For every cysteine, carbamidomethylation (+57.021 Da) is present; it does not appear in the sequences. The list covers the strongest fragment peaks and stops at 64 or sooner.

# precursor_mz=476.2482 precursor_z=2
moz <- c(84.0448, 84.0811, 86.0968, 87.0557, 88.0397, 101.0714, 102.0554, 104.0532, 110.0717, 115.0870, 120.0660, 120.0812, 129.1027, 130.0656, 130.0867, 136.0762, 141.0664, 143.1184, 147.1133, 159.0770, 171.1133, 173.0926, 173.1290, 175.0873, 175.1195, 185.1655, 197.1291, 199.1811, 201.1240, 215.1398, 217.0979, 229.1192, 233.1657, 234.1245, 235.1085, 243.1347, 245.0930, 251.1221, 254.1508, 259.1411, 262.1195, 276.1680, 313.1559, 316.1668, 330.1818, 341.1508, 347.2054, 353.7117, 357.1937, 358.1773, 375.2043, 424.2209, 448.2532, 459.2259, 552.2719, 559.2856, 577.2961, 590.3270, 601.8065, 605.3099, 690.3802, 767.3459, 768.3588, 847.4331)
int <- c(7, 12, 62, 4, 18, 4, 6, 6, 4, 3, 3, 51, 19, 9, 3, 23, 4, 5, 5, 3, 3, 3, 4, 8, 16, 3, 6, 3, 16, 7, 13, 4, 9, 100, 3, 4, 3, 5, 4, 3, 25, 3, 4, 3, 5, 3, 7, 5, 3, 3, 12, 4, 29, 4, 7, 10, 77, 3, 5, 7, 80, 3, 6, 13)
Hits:
  NFIETATR (99%)
PTMs: none; Calculated monoisotopic mass: 950.4821 Da; Precursor error: -0.3 ppm; Bond coverage: 6 of 7; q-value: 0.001; Neutral mass: 950.482 Da
Peak labels:
175.12: y1
276.17: y2
347.21: y3
448.25: y4
577.30: y5
690.38: y6
262.12: b2
375.20: b3
259.14: y2-NH3
330.18: y3-NH3
559.29: y5-H2O
245.09: b2-NH3
357.19: b3-H2O
358.18: b3-NH3
87.06: a1
234.12: a2
173.09: TA internal
215.14: IE-CO internal
243.13: IE internal
84.04: immonium E-H2O
86.10: immonium L/I
102.06: immonium E
120.08: immonium F

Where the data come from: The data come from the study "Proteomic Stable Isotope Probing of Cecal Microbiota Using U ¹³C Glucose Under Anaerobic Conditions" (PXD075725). Sample details: organism: mouse cecal microbiota; treatment: 100% U-13C glucose labelling; medium: deoxygenated M9 medium with 0.3 g/L sodium thioglycolate; setting: anaerobic incubation. For digestion, trypsin was used. Recorded with HCD fragmentation (instrument: Orbitrap Fusion Lumos).